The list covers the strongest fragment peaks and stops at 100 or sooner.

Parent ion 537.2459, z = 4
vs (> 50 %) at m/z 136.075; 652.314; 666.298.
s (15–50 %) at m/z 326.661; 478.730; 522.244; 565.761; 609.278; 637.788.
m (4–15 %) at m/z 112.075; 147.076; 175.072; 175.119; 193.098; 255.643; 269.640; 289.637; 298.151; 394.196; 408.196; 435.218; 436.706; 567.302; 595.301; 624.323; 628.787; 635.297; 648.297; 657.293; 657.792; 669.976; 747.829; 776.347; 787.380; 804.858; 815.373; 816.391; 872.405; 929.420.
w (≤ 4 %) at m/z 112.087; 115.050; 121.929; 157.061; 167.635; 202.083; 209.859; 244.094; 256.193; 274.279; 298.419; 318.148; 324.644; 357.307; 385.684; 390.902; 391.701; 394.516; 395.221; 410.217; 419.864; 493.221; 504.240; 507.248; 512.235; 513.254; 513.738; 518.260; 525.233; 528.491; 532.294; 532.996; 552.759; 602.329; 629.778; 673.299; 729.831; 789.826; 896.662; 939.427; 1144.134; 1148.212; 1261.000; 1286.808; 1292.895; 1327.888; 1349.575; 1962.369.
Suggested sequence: (ac)-PRNQGGYGGSSSSSSYGSGRR [firm]
Modifications: acetylation on the N-terminus; Chemical formula: C85H132N32O34; Calculated monoisotopic mass: 2144.9584 Da; Explained intensity: 82%; Precursor neutral mass: 2144.954 Da
Assigned peaks: 666.298 is y14(2+), 136.075 is Y immonium, 652.314 is b6, 565.761 is y11(2+), 637.788 is y13(2+), 522.244 is y10(2+), 609.278 is y12(2+), 326.661 is b6(2+), 478.730 is y9(2+), 815.373 is b7, 747.829 is y15(2+), 298.151 is b5(2+), 269.640 is b4(2+), 657.792 is y14-NH3(2+), 657.293 is y14-H2O(2+), 804.858 is y17(2+), 787.380 is a7, 929.420 is b9, 112.075 is a1, 436.706 is b8(2+), 635.297 is b6-NH3, 776.347 is y16(2+), 872.405 is b8, 628.787 is y13-H2O(2+), 147.076 is int. SS-CO, 175.072 is int. SS, 408.196 is b7(2+), 595.301 is b5, 435.218 is y8(2+), 624.323 is a6, 175.119 is y1, 567.302 is a5, 289.637 is b5-NH3(2+), 410.217 is b3, 532.996 is precursor-NH3(4+), 157.061 is int. SS-H2O, 939.427 is y9-NH3, 202.083 is int. GGS, 513.738 is y10-NH3(2+), 318.148 is b6-NH3(2+), 112.087 is R-NH3 immonium, 532.294 is y5, 391.701 is y7(2+), 115.050 is int. GG

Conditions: Sample from Homo sapiens. The peptides come from proteins digested with trypsin. Fragmented using HCD.